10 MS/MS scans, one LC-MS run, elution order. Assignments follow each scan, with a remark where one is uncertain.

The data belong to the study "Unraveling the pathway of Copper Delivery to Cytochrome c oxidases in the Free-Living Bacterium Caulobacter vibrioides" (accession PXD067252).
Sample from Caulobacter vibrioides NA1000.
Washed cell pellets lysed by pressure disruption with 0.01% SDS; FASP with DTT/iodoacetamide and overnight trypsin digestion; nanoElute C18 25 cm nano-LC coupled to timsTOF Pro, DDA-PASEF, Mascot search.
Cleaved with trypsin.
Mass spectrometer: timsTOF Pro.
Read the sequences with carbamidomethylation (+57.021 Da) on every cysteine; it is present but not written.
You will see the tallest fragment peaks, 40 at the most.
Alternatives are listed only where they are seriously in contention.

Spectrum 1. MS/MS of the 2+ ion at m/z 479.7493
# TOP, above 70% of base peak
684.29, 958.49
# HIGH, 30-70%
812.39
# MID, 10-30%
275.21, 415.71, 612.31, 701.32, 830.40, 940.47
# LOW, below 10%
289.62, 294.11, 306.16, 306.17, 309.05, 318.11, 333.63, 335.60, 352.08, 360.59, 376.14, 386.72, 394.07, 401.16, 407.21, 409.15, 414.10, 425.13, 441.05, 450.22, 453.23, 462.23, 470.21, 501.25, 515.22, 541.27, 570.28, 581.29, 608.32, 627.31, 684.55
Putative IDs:
#1 GERPEDKK (confidence 85%)
#2 other (confidence 15%)
Modifications: none
Matched intensity: 51%
Bond coverage: 3 of 7
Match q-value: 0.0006
Fragment ions:
| m/z | ion |
|---|---|
| 275.21 | y2 |
| 386.72 | y6(2+) |
| 684.29 | b6 |
| 812.39 | b7 |
| 958.49 | parent |

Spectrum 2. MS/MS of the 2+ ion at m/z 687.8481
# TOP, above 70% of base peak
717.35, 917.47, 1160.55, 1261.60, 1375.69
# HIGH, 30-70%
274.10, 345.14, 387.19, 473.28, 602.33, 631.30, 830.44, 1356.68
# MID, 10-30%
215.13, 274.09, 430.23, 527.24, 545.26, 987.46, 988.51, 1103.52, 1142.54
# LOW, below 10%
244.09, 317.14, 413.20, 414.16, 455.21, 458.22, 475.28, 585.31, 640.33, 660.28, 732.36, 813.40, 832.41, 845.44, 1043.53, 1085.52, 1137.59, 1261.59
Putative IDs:
#1 ITGDASLDEGQLR (confidence 99%)
Modifications: none
Matched intensity: 73%
Bond coverage: 9 of 12
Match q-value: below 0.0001
Fragment ions:
| m/z | ion |
|---|---|
| 473.28 | y4 |
| 602.33 | y5 |
| 717.35 | y6 |
| 830.44 | y7 |
| 917.47 | y8 |
| 988.51 | y9 |
| 1103.52 | y10 |
| 1160.55 | y11 |
| 1261.60 | y12 |
| 631.30 | y12(2+) |
| 387.19 | b4 |
| 458.22 | b5 |
| 545.26 | b6 |
| 813.40 | y7-NH3 |
| 1085.52 | y10-H2O |
| 1142.54 | y11-H2O |
| 527.24 | b6-H2O |
| 640.33 | b7-H2O |
| 274.10 | TGD internal |
| 345.14 | TGDA internal |

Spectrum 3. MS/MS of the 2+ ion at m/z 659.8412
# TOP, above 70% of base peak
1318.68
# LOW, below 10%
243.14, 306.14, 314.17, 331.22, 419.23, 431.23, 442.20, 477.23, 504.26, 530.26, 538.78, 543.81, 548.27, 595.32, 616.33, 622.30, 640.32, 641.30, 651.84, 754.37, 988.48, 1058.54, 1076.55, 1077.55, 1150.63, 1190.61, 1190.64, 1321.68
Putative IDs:
#1 EIAYALPDDRR (confidence 99%)
Modifications: none
Matched intensity: 82%
Bond coverage: 6 of 10
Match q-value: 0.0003
Fragment ions:
| m/z | ion |
|---|---|
| 331.22 | y2 |
| 1076.55 | y9 |
| 538.78 | y9(2+) |
| 595.32 | y10(2+) |
| 243.14 | b2 |
| 314.17 | b3 |
| 477.23 | b4 |
| 548.27 | b5 |
| 988.48 | b9 |
| 640.32 | y5-H2O |
| 641.30 | y5-NH3 |
| 754.37 | y6-NH3 |
| 1058.54 | y9-H2O |
| 530.26 | b5-H2O |
| 1318.68 | parent |

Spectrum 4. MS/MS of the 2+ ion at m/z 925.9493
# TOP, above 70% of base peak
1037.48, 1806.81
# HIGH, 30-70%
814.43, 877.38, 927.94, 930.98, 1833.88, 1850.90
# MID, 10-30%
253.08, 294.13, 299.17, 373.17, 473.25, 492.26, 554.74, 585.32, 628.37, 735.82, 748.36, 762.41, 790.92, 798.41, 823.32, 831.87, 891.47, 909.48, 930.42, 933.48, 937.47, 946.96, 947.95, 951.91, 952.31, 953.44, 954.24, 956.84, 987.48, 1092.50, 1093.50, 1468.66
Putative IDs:
#1 VALVSDAGTPM[+15.9949]VSDPGYR (confidence 60%)
#2 other (confidence 40%)
Fragment ions:
| m/z | ion |
|---|---|
| 492.26 | y4 |
| 1037.48 | y9 |
| 1468.66 | y14 |
| 585.32 | b6 |
| 814.43 | b9 |
| 1850.90 | parent |

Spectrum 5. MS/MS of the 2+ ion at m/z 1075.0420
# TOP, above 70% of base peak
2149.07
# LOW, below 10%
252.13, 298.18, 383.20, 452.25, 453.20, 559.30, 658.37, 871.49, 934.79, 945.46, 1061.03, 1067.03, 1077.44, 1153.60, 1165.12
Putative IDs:
#1 VAHGDSGHALEGFVNVPLSDK (confidence 60%)
#2 other (confidence 40%)
Fragment ions:
| m/z | ion |
|---|---|
| 559.30 | y5 |
| 658.37 | y6 |
| 871.49 | y8 |
| 945.46 | b10 |
| 2149.07 | parent |

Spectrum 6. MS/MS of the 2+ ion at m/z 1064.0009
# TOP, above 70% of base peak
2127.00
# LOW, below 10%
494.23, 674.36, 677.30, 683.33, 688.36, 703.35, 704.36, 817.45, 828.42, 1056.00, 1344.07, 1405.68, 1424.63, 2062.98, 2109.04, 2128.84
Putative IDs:
#1 DIKEQDVYM[+15.9949]GDIPLMTDK (confidence 60%)
#2 other (confidence 40%)
Fragment ions:
| m/z | ion |
|---|---|
| 494.23 | y4 |
| 704.36 | y6 |
| 817.45 | y7 |
| 828.42 | b7 |
| 2127.00 | parent |

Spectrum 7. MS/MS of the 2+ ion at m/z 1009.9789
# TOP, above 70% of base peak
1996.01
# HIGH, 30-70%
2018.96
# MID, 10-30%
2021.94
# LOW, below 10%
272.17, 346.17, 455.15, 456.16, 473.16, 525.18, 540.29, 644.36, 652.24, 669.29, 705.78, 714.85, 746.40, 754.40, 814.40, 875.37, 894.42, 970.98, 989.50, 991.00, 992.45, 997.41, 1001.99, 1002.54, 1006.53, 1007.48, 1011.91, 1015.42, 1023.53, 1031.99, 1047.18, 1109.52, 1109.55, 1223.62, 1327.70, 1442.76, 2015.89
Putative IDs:
#1 QDGGDPVQLSNYTCVIPR (confidence 90%)
Modifications: only the fixed ones
Matched intensity: 29%
Bond coverage: 3 of 17
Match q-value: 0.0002
Fragment ions:
| m/z | ion |
|---|---|
| 644.36 | y5 |
| 1109.55 | y9 |
| 669.29 | b7 |
| 455.15 | b5-H2O |
| 2018.96 | parent |

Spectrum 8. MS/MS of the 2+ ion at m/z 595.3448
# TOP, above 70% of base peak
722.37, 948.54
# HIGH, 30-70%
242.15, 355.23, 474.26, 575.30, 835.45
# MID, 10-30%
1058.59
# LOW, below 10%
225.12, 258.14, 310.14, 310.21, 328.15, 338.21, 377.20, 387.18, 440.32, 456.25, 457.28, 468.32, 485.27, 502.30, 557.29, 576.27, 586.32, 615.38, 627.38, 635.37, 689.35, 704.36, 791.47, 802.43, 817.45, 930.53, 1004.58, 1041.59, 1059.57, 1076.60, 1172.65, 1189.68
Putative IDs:
#1 LQLLFTPTEK (confidence 99%)
Modifications: none
Matched intensity: 91%
Bond coverage: 7 of 9
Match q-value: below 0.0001
Fragment ions:
| m/z | ion |
|---|---|
| 377.20 | y3 |
| 474.26 | y4 |
| 575.30 | y5 |
| 722.37 | y6 |
| 835.45 | y7 |
| 948.54 | y8 |
| 1076.60 | y9 |
| 242.15 | b2 |
| 355.23 | b3 |
| 468.32 | b4 |
| 615.38 | b5 |
| 258.14 | y2-H2O |
| 456.25 | y4-H2O |
| 557.29 | y5-H2O |
| 704.36 | y6-H2O |
| 817.45 | y7-H2O |
| 930.53 | y8-H2O |
| 1058.59 | y9-H2O |
| 1059.57 | y9-NH3 |
| 225.12 | b2-NH3 |
| 338.21 | b3-NH3 |
| 440.32 | a4 |
| 1189.68 | parent |
| 310.14 | PTE-H2O internal |
| 328.15 | PTE internal |
| 502.30 | QLLF internal |

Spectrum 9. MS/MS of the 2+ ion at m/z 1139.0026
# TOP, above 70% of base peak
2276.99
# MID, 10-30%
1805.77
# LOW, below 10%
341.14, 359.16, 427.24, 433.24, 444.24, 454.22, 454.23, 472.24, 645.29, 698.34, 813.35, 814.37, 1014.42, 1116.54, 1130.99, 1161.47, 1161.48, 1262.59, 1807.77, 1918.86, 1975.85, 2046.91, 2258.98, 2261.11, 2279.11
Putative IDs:
#1 TEAGLPEDGFVFCCFNGTQK (confidence 90%)
Modifications: only the fixed ones
Matched intensity: 77%
Bond coverage: 8 of 19
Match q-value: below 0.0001
Fragment ions:
| m/z | ion |
|---|---|
| 433.24 | y4 |
| 1014.42 | y8 |
| 1161.48 | y9 |
| 1805.77 | y15 |
| 1918.86 | y16 |
| 1975.85 | y17 |
| 2046.91 | y18 |
| 359.16 | b4 |
| 472.24 | b5 |
| 698.34 | b7 |
| 341.14 | b4-H2O |
| 454.23 | b5-H2O |
| 2276.99 | parent |
| 645.29 | PEDGFV internal |

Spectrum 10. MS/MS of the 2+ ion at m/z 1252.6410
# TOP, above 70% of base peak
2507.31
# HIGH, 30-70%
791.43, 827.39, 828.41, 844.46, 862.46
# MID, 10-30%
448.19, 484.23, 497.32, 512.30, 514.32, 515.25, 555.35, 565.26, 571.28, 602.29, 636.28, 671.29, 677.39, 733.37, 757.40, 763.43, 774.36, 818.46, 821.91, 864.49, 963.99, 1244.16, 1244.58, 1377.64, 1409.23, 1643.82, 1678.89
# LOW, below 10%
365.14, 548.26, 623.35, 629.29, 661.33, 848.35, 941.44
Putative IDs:
#1 NYSTVLLAPGYGLTLNPTNPDQR (confidence 90%)
Modifications: none
Matched intensity: 36%
Bond coverage: 8 of 22
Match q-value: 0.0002
Fragment ions:
| m/z | ion |
|---|---|
| 515.25 | y4 |
| 629.29 | y5 |
| 827.39 | y7 |
| 941.44 | y8 |
| 821.91 | y15(2+) |
| 365.14 | b3 |
| 565.26 | b5 |
| 791.43 | b7 |
| 862.46 | b8 |
| 448.19 | b4-H2O |
| 661.33 | b6-NH3 |
| 844.46 | b8-H2O |
| 763.43 | a7 |